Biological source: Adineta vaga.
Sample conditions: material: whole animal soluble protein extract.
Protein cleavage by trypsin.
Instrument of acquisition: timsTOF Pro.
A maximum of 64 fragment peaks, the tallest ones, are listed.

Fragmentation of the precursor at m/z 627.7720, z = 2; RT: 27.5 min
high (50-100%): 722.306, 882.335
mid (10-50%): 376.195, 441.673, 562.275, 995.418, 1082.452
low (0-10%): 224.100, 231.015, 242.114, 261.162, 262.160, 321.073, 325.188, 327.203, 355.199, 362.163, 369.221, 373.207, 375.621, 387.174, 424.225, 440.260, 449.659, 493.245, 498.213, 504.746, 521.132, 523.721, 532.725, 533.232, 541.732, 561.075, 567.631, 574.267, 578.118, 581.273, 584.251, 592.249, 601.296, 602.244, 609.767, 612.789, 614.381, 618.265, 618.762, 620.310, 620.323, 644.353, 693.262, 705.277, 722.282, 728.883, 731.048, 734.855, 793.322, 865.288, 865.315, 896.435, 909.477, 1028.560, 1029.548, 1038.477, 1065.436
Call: ATSLC[Carbamidomethyl]C[Carbamidomethyl]WNSR
Estimated probability: 0.99
Modifications: carbamidomethylation on C5 and carbamidomethylation on C6
Elemental formula: C50H79N17O17S2
Calculated mass: 1253.5281 Da
Share of listed intensity explained: 74%
Cleavages seen: 7 of 9
Measured neutral mass: 1253.529 Da
Peak assignments:
242.114,b3-H2O
355.199,b4-H2O
373.207,b4
376.195,y3
441.673,y6^2+
498.213,y7^2+
532.725,y8-H2O^2+
533.232,b5
541.732,y8^2+
562.275,y4
592.249,y9^2+
618.762,prec-H2O^2+
693.262,b6
705.277,y5-NH3
722.306,y5
865.315,y6-NH3
882.335,y6
995.418,y7
1065.436,y8-NH3
1082.452,y8